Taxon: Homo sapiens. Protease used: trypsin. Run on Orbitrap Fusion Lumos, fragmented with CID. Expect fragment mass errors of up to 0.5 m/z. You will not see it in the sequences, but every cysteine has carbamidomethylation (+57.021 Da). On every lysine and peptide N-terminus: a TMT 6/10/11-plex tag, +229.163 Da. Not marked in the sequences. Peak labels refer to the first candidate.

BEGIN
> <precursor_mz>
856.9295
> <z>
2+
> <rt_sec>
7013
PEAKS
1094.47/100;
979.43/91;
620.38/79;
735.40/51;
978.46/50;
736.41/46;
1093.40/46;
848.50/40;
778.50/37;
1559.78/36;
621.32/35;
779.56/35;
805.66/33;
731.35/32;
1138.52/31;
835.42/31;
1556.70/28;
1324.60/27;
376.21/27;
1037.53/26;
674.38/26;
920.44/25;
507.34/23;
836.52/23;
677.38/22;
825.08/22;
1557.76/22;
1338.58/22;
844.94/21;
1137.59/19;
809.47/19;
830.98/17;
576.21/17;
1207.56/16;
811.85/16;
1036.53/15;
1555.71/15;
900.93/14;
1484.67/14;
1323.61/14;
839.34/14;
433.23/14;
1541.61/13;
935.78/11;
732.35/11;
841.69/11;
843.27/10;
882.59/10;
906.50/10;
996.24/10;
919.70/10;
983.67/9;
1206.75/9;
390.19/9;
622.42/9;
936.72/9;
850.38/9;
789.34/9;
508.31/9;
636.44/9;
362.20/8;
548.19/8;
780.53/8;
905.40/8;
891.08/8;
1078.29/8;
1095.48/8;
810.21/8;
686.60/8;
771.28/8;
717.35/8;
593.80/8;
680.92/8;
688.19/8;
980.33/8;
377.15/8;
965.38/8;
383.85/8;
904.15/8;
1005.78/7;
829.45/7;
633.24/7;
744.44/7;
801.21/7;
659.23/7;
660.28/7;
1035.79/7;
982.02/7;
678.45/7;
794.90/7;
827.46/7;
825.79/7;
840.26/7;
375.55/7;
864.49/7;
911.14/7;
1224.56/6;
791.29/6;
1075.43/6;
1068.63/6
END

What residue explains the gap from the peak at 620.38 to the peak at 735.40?
The gap comes to 115.02. The residue that fits is aspartate (D), residue mass 115.03.

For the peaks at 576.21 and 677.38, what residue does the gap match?
A difference of 101.17 is observed; it matches threonine (T), residue mass 101.05.

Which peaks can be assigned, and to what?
[(376.21, "y1"), (507.34, "y2"), (620.38, "y3"), (735.40, "y4"), (850.38, "y5"), (1036.53, "y6"), (1137.59, "y7"), (1323.61, "y8"), (390.19, "b1"), (576.21, "b2"), (677.38, "b3"), (978.46, "b5"), (1093.40, "b6"), (717.35, "y4-H2O"), (659.23, "b3-H2O"), (660.28, "b3-NH3"), (1075.43, "b6-H2O"), (362.20, "a1"), (548.19, "a2"), (377.15, "y1 isotope"), (508.31, "y2 isotope"), (621.32, "y3 isotope"), (678.45, "b3 isotope")]

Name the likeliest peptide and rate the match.
CWTWDDIMK
How sure: 99%

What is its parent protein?
N(6)-adenosine-methyltransferase non-catalytic subunit METTL14 (METTL14, Q9HCE5), residues 210 to 218.